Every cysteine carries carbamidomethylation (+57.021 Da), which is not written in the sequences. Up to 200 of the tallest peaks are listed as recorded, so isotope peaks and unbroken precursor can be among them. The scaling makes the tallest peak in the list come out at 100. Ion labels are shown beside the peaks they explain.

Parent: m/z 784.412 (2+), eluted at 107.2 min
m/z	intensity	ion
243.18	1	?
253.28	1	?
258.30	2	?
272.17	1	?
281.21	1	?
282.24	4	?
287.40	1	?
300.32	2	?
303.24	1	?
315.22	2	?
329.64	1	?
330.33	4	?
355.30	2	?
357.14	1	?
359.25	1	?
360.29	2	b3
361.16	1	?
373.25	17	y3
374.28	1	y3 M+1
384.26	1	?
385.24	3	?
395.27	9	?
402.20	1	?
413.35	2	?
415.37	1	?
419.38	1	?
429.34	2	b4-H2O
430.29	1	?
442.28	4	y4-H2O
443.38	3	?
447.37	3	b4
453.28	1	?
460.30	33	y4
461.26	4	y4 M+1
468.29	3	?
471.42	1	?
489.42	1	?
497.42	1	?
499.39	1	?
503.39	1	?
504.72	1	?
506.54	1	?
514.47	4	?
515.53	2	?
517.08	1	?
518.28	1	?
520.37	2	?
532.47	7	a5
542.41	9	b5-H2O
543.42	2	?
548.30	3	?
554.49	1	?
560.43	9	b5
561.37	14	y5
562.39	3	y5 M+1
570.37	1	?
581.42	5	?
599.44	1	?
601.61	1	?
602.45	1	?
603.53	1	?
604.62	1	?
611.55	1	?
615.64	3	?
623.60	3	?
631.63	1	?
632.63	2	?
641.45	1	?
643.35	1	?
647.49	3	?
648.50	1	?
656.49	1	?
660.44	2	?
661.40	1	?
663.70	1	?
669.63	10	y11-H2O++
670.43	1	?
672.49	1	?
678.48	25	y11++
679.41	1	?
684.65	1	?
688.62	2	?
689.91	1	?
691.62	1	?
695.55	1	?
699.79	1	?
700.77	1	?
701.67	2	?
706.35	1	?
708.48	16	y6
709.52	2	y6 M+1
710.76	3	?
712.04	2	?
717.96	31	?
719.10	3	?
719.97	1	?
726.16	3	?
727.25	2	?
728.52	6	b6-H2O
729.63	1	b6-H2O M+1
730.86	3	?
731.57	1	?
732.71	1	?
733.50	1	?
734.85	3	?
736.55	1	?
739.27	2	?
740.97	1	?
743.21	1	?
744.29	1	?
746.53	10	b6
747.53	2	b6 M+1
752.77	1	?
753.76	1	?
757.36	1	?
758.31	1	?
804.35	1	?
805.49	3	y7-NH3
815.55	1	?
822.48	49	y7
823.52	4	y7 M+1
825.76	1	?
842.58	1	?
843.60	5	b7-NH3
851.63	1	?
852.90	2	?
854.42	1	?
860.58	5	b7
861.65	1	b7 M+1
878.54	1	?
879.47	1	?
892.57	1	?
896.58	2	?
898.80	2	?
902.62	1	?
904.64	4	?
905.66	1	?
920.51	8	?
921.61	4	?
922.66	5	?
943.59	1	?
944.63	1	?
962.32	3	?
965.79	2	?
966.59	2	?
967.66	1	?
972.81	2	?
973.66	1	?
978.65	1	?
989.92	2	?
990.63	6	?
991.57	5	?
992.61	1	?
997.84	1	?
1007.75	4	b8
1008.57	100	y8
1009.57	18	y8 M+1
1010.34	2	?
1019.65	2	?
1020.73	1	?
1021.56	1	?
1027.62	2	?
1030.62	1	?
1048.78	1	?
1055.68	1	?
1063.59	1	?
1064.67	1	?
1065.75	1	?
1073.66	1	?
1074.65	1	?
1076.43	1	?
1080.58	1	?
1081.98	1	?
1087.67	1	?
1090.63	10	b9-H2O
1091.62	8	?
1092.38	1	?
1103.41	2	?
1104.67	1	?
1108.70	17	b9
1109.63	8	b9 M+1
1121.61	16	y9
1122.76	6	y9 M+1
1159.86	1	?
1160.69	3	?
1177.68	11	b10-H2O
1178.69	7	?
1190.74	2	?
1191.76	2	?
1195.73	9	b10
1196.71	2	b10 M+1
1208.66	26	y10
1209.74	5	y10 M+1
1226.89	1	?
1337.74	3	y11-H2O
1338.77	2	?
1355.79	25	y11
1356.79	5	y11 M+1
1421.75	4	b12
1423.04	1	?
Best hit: VLFSLWNFTSPEK (very strong)
Monoisotopic mass: 1566.8082 Da
Source protein: ATPase dynein-related AAA domain-containing protein (mhp696, Q5ZZL2)
Protein positions: 816-828
Taxon: Mesomycoplasma hyopneumoniae
Order not fixed by the main ion series: V1-L2, P11-E12

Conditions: Organisms in this study: Mesomycoplasma hyopneumoniae 232 and Mycoplasma feriruminatoris. Conditions of this sample: strain: 232; material: cells; medium: Hayflick medium without glucose with 0.5% sodium pyruvate; time: 48 h growth. The digestion used trypsin. The spectra come from LTQ Orbitrap Velos, and fragmentation was by CID. Expect fragment mass errors of up to 0.5 m/z.